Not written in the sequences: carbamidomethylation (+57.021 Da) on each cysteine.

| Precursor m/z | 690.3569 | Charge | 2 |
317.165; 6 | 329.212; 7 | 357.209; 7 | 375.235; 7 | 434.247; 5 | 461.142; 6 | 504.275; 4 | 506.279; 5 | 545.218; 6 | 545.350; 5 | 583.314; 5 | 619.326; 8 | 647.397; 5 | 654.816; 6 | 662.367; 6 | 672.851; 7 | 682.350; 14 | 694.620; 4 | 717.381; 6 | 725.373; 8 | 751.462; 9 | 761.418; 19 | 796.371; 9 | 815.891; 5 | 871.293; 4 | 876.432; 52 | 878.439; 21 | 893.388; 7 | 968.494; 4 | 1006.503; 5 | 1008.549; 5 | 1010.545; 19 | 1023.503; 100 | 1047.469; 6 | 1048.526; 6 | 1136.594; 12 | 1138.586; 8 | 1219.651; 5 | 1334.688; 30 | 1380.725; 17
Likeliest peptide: AATLFDTDGISLR
Confidence: 0.99
Chemical formula: C60H98N16O21
Calculated monoisotopic mass: 1378.7092 Da
Mass error: -7.2 ppm
Share of listed intensity explained: 48%
Cleavages seen: 7 of 12
Species: Periconia digitata
Peak labels: 1023.503 [y9], 876.432 [y8], 761.418 [y7], 1136.594 [y10], 619.326 [y11++], 357.209 [b4], 375.235 [y3], 1219.651 [y11-H2O], 545.350 [y5], 1006.503 [y9-NH3], 504.275 [b5]

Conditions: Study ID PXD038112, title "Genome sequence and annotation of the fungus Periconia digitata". Organism(s): Periconia digitata. The sample: strain: Y3 (CNCM I-4278); material: mycelium. Proteolytic enzyme: trypsin. These spectra were measured on timsTOF Pro.